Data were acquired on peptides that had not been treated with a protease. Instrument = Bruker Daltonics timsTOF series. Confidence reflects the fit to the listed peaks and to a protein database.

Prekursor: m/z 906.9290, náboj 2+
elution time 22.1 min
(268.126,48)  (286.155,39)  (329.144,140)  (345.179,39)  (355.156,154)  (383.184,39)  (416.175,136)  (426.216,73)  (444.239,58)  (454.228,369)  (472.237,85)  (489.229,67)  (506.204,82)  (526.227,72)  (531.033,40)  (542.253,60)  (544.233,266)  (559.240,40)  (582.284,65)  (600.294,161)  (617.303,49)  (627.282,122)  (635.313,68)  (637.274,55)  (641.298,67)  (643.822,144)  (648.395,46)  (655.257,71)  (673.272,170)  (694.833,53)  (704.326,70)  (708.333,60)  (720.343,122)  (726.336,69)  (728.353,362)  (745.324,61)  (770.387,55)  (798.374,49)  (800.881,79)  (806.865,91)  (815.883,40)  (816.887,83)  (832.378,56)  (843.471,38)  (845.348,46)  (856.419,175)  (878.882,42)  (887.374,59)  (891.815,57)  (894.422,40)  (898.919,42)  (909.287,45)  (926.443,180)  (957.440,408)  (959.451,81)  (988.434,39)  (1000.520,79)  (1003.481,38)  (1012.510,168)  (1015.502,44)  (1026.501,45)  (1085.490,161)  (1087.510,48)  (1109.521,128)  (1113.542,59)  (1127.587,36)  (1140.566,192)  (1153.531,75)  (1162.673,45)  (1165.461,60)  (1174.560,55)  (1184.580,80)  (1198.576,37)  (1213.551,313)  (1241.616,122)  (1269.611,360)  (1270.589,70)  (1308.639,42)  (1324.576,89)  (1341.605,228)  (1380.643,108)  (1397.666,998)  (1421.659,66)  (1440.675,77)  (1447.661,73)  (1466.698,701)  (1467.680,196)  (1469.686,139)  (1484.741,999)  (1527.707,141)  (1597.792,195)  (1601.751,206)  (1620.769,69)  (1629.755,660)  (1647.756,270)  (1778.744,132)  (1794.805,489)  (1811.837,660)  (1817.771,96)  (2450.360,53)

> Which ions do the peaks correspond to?
329.144 -> y2, 416.175 -> y3, 544.233 -> y4, 673.272 -> y5, 957.440 -> y7, 1085.490 -> y8, 1213.551 -> y9, 1341.605 -> y10, 1440.675 -> y11, 1527.707 -> y12, 472.237 -> b5, 600.294 -> b6, 728.353 -> b7, 856.419 -> b8, 1012.510 -> b9, 1140.566 -> b10, 1269.611 -> b11, 635.313 -> b11^2+, 1397.666 -> b12, 1647.756 -> b14, 526.227 -> y4-H2O, 1324.576 -> y10-NH3, 268.126 -> b3-H2O, 355.156 -> b4-H2O, 454.228 -> b5-H2O, 582.284 -> b6-H2O, 1380.643 -> b12-NH3, 1466.698 -> b13-H2O, 1467.680 -> b13-NH3, 1629.755 -> b14-H2O, 444.239 -> a5, 1241.616 -> a11

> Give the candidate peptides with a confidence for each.
DVASVQQQRQEQSYF (99%)

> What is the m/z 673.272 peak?
The peak at m/z 673.272 is assigned to y5, which represents the last 5 residues (EQSYF), charge 1+.

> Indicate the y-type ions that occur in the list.
y2, y3, y4, y5, y7, y8, y9, y10, y11 and y12.

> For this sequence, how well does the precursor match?
The calculated m/z comes out at 906.9292, for an error of -0.2 ppm.